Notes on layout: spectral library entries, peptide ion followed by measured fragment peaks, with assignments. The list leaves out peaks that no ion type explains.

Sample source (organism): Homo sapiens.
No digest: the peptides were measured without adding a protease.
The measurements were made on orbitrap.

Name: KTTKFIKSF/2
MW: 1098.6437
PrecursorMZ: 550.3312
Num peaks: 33
84.081 48 immonium K-17
86.097 3 immonium L/I
101.108 4 a1
120.081 5 immonium F
166.087 11 y1
212.140 4 b2-18
230.151 6 b2
235.108 3 y2-18
253.118 22 y2
381.213 11 y3
389.256 3 int KFI
415.272 1 b7-18^2
415.763 2 b7-17^2
459.289 4 b4
476.288 2 y4-18
478.269 4 int TTKF
486.284 2 y8^2
490.306 3 int TKFI
494.299 4 y4
588.352 4 b5-18
606.367 2 b5
641.370 5 y5
691.456 2 a6
701.437 4 b6-18
702.428 1 b6-17
719.447 15 b6
769.462 5 y6
847.544 15 b7
852.506 1 y7-18
870.508 10 y7
934.578 13 b8
971.562 11 y8
1099.658 100 precursor
Chance of being right: 99%

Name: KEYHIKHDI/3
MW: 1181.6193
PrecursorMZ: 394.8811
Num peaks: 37
84.046 3 immonium E-18
84.082 100 immonium K-17
86.097 81 immonium L/I
88.040 3 immonium D
101.108 1 a1
102.056 3 immonium E
110.072 39 immonium H
132.102 11 y1
136.076 8 immonium Y
229.119 1 y2-18
240.135 3 b2-18
241.119 6 b2-17
247.130 9 y2
313.187 2 y5^2
379.246 3 int HIK
381.188 3 int KHD
384.189 16 y3
404.184 4 b3-17
412.163 6 int EYH-18
414.217 2 int YHI
430.172 6 int EYH
463.249 2 y7^2
494.276 5 y4-18
512.283 10 y4
517.759 11 b8-17^2
526.274 5 b8^2
541.241 8 b4-17
543.258 3 int EYHI
558.269 6 b4
625.368 5 y5
654.325 2 b5-17
671.352 5 b5
762.428 14 y6
782.417 2 b6-17
799.448 1 b6
918.495 7 b7-18
1054.533 12 y8
Chance of being right: 99%